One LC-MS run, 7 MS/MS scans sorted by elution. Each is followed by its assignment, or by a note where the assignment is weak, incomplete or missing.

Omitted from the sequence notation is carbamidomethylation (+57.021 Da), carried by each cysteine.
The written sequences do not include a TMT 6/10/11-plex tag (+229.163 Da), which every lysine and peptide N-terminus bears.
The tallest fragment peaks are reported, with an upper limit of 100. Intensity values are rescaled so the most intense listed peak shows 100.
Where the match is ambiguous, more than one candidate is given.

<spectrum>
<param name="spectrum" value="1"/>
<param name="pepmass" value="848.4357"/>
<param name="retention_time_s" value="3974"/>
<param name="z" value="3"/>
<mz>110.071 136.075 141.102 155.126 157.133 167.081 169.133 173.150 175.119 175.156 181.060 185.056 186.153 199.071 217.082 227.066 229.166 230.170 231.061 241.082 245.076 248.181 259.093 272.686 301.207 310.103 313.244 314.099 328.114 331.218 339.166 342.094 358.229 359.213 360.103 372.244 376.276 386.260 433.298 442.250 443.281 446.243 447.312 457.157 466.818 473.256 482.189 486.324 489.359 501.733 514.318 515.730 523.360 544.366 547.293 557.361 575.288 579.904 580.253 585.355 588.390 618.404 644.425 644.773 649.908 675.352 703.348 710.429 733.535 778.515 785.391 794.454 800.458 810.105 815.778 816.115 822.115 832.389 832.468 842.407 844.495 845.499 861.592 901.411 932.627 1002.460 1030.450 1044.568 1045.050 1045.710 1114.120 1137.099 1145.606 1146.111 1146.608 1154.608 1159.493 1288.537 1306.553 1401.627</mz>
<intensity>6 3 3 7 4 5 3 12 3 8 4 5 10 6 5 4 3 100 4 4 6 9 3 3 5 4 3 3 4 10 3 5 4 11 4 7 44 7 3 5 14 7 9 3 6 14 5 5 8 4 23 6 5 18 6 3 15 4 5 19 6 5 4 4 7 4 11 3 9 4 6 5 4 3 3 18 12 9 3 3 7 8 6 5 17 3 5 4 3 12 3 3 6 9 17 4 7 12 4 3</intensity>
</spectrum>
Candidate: AAAAAAAPSGGGGGGEEERLEEK
Probability correct: 30%
Competing matches: RVILRSYHEEEADS(+79.97)TAK at M+1, 15%; RVILRSYHEEEADST(+79.97)AK at M+1, 5%
Ion assignments (first sequence): 230.170 whole tag, 376.276 y1, 514.318 b4, 585.355 b5, 443.281 b3, 372.244 b2, 301.207 b1, 486.324 a4, 557.361 a5

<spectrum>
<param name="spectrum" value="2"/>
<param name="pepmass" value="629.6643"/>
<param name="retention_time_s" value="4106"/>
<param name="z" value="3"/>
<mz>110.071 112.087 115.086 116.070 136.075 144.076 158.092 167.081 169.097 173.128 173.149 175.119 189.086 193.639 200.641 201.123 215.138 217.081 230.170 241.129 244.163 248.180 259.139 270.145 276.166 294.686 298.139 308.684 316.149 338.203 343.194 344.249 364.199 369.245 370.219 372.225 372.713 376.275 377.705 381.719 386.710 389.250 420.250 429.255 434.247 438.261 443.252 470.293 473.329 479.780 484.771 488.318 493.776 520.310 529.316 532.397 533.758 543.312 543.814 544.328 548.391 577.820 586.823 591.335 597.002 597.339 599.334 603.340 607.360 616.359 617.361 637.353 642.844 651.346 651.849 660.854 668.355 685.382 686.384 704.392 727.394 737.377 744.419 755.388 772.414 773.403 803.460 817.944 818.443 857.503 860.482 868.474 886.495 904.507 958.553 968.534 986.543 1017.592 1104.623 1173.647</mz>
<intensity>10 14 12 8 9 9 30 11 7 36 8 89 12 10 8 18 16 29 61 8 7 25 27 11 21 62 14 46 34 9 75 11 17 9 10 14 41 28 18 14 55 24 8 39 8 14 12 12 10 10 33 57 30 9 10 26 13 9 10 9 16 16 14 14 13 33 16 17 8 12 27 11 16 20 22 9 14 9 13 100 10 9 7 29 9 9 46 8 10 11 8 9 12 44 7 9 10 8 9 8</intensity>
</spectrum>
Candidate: RT(+79.97)Q(+0.98)SSLTVSEVLTR
Probability correct: 90%
Ion assignments: 704.392 y6, 175.119 y1, 343.194 b4-H3PO4^2, 230.170 whole tag, 488.318 y4, 386.710 b5-H3PO4^2, 803.460 y7, 904.507 y8, 173.128 SL-CO internal, 316.149 VSE internal, 158.092 y1-NH3, 493.776 b7-H3PO4^2, 217.081 Q(+0.98)S internal, 617.361 y5, 259.139 y2-NH3, 389.250 y3, 651.849 y12-H2O^2, 276.166 y2, 651.346 b10-H3PO4^2, 201.123 SL internal, 215.138 LT internal, 298.139 VSE-H2O internal, 586.823 b9-H3PO4^2, 112.087 immonium R-NH3, 372.225 y3-NH3, 533.758 b7-H2O^2, 597.002 precursor-H3PO4^3, 686.384 y6-H2O, 886.495 y8-H2O, 189.086 Q(+0.98)S-CO internal, 443.252 b6-H3PO4^2, 193.639 b1^2, 986.543 b7-H3PO4, 543.814 y10-H2O^2, 1104.623 y10, 772.414 b5-H3PO4, 543.312 b8-H3PO4^2, 685.382 b4-H3PO4, 660.854 y12^2, 1017.592 y9, 1173.647 y11-H2O

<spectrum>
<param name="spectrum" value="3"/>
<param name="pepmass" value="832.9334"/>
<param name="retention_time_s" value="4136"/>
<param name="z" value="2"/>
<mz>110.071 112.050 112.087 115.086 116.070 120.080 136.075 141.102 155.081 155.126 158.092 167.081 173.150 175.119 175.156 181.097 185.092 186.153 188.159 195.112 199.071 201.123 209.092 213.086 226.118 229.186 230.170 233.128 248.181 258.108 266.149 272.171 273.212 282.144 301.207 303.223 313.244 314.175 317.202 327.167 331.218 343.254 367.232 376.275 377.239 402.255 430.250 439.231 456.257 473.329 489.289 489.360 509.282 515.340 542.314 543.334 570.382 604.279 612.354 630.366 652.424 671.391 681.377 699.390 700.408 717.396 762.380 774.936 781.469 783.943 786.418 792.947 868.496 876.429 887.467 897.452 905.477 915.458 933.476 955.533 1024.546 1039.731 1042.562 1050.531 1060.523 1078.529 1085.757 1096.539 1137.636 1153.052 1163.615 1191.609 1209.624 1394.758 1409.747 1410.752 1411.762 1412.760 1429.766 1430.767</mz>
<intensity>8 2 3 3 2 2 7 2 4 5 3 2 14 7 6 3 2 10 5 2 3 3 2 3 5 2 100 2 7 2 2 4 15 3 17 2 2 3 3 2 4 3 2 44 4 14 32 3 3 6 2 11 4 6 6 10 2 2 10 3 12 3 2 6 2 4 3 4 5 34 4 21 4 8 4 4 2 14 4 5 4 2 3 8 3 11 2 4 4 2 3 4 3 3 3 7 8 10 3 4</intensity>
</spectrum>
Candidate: AELS(+79.97)SSEYIK
Probability correct: 60%
Competing matches: AELSS(+79.97)SEYIK, 30%; AELSSS(+79.97)EYIK, 5%
Ion assignments (first sequence): 230.170 whole tag, 376.275 y1, 783.943 precursor-H3PO4^2, 430.250 b2, 301.207 b1, 273.212 a1, 402.255 a2, 915.458 b7-H3PO4, 652.424 y3, 489.360 y2, 1078.529 b8-H3PO4, 612.354 b4-H3PO4, 543.334 b3, 136.075 immonium Y, 515.340 a3, 699.390 b5-H3PO4, 781.469 y4, 955.533 y6, 868.496 y5, 1024.546 y7-H3PO4, 1137.636 y8-H3PO4, 1191.609 b9-H3PO4, 786.418 b6-H3PO4

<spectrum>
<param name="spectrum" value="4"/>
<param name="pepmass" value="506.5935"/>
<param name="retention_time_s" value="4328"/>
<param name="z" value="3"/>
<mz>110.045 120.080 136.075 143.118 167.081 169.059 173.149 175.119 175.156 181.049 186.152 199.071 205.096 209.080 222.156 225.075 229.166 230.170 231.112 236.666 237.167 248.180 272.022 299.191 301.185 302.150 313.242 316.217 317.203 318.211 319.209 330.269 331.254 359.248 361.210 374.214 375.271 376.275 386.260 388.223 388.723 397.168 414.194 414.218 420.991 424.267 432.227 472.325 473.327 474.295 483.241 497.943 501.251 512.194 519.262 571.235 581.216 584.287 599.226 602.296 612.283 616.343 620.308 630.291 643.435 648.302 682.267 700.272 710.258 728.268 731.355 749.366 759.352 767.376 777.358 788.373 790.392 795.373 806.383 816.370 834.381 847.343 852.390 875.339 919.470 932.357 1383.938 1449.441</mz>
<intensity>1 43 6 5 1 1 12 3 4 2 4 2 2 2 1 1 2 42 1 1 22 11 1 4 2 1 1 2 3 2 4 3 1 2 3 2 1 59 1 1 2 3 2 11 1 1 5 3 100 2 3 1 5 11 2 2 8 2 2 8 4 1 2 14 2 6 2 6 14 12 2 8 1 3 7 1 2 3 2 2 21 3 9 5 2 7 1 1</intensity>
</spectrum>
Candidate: S(+79.97)DSEFGIPK
Probability correct: 95%
Competing matches: SDS(+79.97)EFGIPK, 5%
Ion assignments (first sequence): 473.327 y2, 376.275 y1, 120.080 immonium F, 230.170 whole tag, 237.167 y2^2, 834.381 b6-H3PO4, 710.258 b4-H2O, 630.291 b4-H3PO4, 728.268 b4, 512.194 b2, 414.218 b2-H3PO4, 581.216 b3-H2O, 932.357 b6, 777.358 b5-H3PO4, 700.272 a4, 875.339 b5, 501.251 b3-H3PO4, 847.343 a5, 397.168 b1, 599.226 b3, 359.248 y1-NH3, 643.435 y4, 205.096 FG internal, 571.235 a3

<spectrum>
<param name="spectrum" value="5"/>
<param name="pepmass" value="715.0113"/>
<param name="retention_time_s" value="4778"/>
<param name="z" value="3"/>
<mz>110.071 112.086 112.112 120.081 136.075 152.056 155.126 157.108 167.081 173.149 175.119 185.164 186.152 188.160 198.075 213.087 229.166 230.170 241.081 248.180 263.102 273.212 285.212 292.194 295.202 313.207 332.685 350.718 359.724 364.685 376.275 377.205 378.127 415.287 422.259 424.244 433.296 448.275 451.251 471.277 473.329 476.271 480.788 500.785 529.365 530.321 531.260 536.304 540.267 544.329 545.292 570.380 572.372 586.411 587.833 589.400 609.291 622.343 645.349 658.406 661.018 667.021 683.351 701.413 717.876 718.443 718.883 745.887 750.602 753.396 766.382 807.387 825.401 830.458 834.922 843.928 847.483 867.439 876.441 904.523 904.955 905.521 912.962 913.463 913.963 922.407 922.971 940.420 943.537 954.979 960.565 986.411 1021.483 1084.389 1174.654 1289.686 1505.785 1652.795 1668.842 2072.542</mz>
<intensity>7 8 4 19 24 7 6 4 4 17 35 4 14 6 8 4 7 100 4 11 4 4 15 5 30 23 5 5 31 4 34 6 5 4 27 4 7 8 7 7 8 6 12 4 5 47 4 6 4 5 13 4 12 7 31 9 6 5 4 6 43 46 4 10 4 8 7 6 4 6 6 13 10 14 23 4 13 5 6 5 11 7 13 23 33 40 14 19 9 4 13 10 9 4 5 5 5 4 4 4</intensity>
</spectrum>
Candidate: M(+15.99)YS(+79.97)FDDVLEEGKR
Probability correct: 99%
Ion assignments: 230.170 whole tag, 530.321 y7^2, 175.119 y1, 359.724 y4^2, 587.833 y8^2, 295.202 y3^2, 136.075 immonium Y, 834.922 y12-H3PO4^2, 120.081 immonium F, 830.458 y5-NH3, 847.483 y5, 960.565 y6, 480.788 y6^2, 572.372 y3-NH3, 701.413 y4-NH3, 986.411 b6-H3PO4, 943.537 y6-NH3, 589.400 y3, 718.443 y4, 112.086 immonium R-NH3, 718.883 y10^2, 609.291 b3-H3PO4, 753.396 y11-H3PO4^2, 377.205 b1, 476.271 b2-CH4SO, 1289.686 y9, 1174.654 y8, 378.127 FDD internal, 1505.785 y11-H3PO4, 350.718 y4-H2O^2, 544.329 EGK internal, 157.108 y1-H2O, 1084.389 b6, 1668.842 y12-H3PO4, 540.267 b2, 645.349 y9^2, 424.244 y5^2

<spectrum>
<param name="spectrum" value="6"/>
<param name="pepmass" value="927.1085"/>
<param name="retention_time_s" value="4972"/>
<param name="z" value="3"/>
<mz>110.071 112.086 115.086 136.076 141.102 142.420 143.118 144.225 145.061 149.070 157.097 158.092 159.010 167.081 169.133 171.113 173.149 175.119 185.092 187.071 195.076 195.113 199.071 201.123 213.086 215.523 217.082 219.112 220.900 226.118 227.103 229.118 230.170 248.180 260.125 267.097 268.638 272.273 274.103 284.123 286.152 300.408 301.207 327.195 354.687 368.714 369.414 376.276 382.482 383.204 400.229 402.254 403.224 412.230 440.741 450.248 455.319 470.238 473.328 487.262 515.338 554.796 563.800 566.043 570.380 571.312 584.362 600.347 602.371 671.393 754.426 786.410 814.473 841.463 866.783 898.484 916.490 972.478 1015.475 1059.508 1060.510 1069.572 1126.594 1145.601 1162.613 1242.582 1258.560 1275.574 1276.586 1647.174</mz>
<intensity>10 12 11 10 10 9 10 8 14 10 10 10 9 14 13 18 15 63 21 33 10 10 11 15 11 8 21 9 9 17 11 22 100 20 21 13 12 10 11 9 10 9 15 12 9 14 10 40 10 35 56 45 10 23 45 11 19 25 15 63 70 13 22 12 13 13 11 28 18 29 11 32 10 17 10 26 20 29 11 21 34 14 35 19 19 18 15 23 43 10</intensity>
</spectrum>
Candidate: ATLSS(+79.97)TSGLDLM(+15.99)SESGEGEISPQR at M+2
Probability correct: 50%
Competing matches: ATLSSTS(+79.97)GLDLM(+15.99)SESGEGEISPQR at M+2, 25%; ATLSST(+79.97)SGLDLM(+15.99)SESGEGEISPQR at M+2, 20%
Ion assignments (first sequence): 230.170 whole tag, 515.338 b3, 487.262 y4, 175.119 y1, 400.229 y3, 402.254 b2, 1276.586 y12 13C, 383.204 y3-NH3, 1060.510 y10 13C, 786.410 y7, 972.478 y9, 671.393 b5-H3PO4, 600.347 y5, 470.238 y4-NH3, 1275.574 y12, 1059.508 y10, 916.490 b8-H3PO4, 602.371 b4, 1242.582 b10, 1258.560 y12-NH3, 301.207 b1, 112.086 immonium R-NH3, 274.103 ESG internal, 584.362 b4-H2O, 158.092 y1-NH3, 286.152 y2-NH3

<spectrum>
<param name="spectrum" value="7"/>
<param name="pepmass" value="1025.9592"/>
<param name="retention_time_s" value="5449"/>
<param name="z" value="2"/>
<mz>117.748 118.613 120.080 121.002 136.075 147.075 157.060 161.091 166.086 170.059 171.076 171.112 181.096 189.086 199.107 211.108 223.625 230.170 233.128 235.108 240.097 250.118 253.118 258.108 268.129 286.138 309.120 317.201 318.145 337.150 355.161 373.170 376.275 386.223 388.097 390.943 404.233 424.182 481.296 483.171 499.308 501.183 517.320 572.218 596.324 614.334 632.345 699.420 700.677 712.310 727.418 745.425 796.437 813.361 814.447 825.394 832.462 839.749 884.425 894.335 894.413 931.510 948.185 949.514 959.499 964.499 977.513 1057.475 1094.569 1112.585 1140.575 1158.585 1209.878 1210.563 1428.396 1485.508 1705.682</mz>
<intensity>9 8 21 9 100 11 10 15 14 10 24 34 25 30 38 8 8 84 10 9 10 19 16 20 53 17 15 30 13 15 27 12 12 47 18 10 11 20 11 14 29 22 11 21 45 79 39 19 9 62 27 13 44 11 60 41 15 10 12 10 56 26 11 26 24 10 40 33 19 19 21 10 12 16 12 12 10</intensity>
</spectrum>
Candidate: SS(+79.97)LDLSYYPTSSSTSF
Probability correct: 80%
Competing matches: SSLDLS(+79.97)YYPTSSSTSF, 5%
Ion assignments (first sequence): 136.075 immonium Y, 230.170 whole tag, 614.334 b4-H3PO4, 712.310 b4, 814.447 b6-H3PO4, 894.413 b6-H2O, 268.129 PTS-H2O internal, 386.223 b2-H3PO4, 825.394 b5, 977.513 b7-H3PO4, 1057.475 b7-H2O, 317.201 b1, 499.308 b3-H3PO4, 727.418 b5-H3PO4, 120.080 immonium F, 1140.575 b8-H3PO4, 286.138 PTS internal, 253.118 y2, 166.086 y1, 373.170 PTSS internal, 813.361 y8, 235.108 y2-H2O

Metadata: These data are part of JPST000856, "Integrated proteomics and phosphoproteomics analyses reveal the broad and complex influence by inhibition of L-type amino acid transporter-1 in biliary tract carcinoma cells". Source organism: Homo sapiens. Sample conditions: strain: HuCCT1; material: biliary tract cancer cells; extract: IMAC phosphopeptide enrichment. For digestion, trypsin was used. The measurements were made on Q Exactive.